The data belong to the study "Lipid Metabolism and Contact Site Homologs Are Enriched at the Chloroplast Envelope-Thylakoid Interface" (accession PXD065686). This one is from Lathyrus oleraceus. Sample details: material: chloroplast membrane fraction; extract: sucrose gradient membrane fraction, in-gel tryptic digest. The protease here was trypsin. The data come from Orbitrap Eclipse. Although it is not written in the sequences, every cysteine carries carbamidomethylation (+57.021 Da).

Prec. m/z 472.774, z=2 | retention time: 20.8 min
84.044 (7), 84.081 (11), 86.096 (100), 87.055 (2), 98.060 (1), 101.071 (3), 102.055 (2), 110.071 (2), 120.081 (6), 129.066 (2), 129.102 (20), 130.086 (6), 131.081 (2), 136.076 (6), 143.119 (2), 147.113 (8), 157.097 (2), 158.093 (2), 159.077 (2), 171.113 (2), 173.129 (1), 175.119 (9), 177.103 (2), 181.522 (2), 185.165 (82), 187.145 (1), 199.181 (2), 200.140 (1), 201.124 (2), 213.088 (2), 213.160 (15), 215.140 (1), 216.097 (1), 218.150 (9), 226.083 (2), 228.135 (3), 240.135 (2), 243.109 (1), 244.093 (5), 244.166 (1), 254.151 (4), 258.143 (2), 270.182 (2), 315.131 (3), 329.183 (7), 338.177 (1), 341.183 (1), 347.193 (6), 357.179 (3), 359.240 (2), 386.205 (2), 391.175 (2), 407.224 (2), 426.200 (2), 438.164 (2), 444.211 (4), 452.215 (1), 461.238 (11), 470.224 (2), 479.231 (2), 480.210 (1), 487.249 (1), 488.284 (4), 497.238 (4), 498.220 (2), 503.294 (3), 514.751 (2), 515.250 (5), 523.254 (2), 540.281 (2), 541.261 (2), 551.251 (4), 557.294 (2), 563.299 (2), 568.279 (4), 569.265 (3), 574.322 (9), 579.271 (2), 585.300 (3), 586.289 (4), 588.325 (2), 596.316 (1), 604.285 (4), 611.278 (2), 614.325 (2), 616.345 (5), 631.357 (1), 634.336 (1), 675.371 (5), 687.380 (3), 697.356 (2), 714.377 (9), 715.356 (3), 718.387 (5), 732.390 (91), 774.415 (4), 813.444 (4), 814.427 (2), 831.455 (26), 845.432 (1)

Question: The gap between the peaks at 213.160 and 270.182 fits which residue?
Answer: Gap of 57.022 observed, consistent with residue mass 57.021 for glycine (G).

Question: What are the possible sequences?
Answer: IVGTLNEAK
Match probability: 0.99

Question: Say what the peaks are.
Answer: {"immonium E-H2O": 84.04, "immonium K-NH3": 84.08, "immonium L/I": 86.10, "immonium N": 87.06, "immonium E": 102.06, "y(1)-H2O": 129.10, "y(1)-NH3": 130.09, "internal-GT-CO": 131.08, "y(1)": 147.11, "internal-VG": 157.10, "internal-GT": 159.08, "a(2)": 185.17, "internal-TL-CO": 187.15, "y(2)-H2O": 200.14, "y(2)-NH3": 201.12, "b(2)": 213.16, "internal-TL": 215.14, "internal-NE-CO": 216.10, "y(2)": 218.15, "internal-NE-H2O": 226.08, "internal-LN": 228.14, "internal-VGT-H2O": 240.14, "internal-NE": 244.09, "internal-VGT": 258.14, "b(3)": 270.18, "internal-NEA": 315.13, "y(3)-H2O": 329.18, "y(3)": 347.19, "internal-LNE": 357.18, "internal-GTLN": 386.21, "y(8)-H2O^2": 407.22, "y(4)-NH3": 444.21, "y(4)": 461.24, "y(5)-NH3": 557.29, "y(5)": 574.32, "y(6)": 675.37, "y(7)-H2O": 714.38, "y(7)": 732.39, "y(8)-H2O": 813.44, "y(8)-NH3": 814.43, "y(8)": 831.46}

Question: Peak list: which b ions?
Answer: b2 and b3.

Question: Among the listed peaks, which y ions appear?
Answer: y1, y2, y3, y4, y5, y6, y7 and y8.

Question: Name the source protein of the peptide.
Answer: Triose-phosphate isomerase (KIW84_033043, A0A9D4XZL2, Pisum sativum), residues 23 to 31; it is shared, with other genes numbering 1.